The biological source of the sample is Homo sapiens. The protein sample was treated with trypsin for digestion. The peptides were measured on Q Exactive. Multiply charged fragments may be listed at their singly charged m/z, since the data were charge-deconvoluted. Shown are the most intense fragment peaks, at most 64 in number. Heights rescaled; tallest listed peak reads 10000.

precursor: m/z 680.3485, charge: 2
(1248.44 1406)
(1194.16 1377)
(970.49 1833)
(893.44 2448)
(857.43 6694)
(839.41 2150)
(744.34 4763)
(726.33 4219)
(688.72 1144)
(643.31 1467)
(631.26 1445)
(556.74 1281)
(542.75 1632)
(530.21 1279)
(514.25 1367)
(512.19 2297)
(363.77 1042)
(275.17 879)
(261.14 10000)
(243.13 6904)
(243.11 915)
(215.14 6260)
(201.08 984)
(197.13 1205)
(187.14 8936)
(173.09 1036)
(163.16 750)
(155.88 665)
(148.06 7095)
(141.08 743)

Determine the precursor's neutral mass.
A neutral mass of 1358.682 Da follows from (m/z − 1.00728) × 2.

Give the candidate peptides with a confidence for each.
TLEGDDLILEIE
Confidence: near certain
Alternative assignments: n/a

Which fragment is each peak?
m/z 148.06: y1+
m/z 261.14: y2+
m/z 215.14: b2+
m/z 631.26: b6+
m/z 744.34: b7+
m/z 857.43: b8+
m/z 243.13: y2-H2O+
m/z 197.13: b2-H2O+
m/z 726.33: b7-H2O+
m/z 839.41: b8-H2O+
m/z 187.14: a2+

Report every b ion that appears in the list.
b2, b6, b7 and b8.

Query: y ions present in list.
y1 and y2.

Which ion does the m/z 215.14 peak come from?
At m/z 215.14 the ion is b2+, which denotes the first 2 residues (TL), charge 1+.